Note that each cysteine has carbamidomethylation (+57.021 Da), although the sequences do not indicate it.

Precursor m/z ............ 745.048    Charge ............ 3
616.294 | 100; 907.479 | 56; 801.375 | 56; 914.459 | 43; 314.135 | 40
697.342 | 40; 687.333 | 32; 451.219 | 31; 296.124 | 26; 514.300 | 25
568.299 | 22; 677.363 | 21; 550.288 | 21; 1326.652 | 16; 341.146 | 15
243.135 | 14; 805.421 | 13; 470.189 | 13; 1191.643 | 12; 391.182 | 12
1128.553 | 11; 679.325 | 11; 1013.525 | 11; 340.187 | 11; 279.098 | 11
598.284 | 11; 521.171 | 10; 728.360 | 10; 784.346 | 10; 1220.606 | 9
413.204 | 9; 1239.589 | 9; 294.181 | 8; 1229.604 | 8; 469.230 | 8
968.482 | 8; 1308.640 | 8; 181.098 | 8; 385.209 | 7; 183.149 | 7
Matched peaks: 391.182 is y3 +DEK, 616.294 is y5 +PQ, 687.333 is y6 +A, 801.375 is y7 +N, 914.459 is y8 +L, 1013.525 is y9 +V, 1128.553 is y10 +D, 1229.604 is y11 +T, 1326.652 is y12 +P, 340.187 is b3 +EPI, 469.230 is b4 +E, 568.299 is b5 +V, 697.342 is b6 +E, 907.479 is b8 +PL, 1220.606 is b11 +PTD, 598.284 is y5-H2O, 784.346 is y7-NH3, 1308.640 is y12-H2O, 451.219 is b4-H2O, 550.288 is b5-H2O, 679.325 is b6-H2O, 243.135 is IE internal, 296.124 is PTD-H2O internal, 314.135 is PTD internal, 341.146 is PQD internal, 413.204 is PTDV internal, 470.189 is PQDE internal
Match: EPIEVEPLPTDVLNAPQDEK (very strong)
Modified residues: none; Monoisotopic mass: 2232.1162 Da; Share of listed intensity explained: 81%; Bond coverage: 13 of 19; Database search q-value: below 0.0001; Neutral mass: 2232.122 Da; Order not shown by the fragments: E1-I3, P7-L8, P16-Q17, D18-K20

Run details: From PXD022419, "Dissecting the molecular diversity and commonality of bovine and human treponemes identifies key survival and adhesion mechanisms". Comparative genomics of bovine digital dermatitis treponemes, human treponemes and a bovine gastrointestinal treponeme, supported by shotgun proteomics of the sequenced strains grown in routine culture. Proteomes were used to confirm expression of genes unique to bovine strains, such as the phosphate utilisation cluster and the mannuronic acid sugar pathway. Recorded for this sample: organism: Treponema phagedenis; material: cell pellet. Proteolysis: trypsin. MS used: Q Exactive.